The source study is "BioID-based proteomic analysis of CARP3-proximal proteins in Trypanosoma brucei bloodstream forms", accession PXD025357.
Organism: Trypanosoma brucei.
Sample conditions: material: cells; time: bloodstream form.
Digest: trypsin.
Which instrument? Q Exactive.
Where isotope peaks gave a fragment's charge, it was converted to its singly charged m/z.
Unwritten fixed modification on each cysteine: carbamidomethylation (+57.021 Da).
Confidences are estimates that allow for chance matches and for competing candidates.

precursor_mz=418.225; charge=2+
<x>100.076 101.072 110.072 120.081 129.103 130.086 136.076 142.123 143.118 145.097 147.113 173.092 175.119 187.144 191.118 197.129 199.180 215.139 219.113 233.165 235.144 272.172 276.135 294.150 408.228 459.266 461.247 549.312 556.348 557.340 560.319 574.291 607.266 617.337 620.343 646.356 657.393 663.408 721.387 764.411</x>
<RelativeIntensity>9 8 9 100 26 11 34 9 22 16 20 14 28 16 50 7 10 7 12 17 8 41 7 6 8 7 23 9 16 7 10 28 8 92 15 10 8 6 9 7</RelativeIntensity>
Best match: AFGVNTAR [98%]
Modified residues: none
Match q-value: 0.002
Species: Trypanosoma brucei
Measured neutral mass: 834.435 Da
Ions assigned: [(120.08, "imm. F"), (145.10, "int TA-CO"), (173.09, "int TA"), (175.12, "y1"), (191.12, "a2"), (219.11, "b2"), (276.14, "b3"), (461.25, "y4"), (560.32, "y5"), (617.34, "y6"), (764.41, "y7")]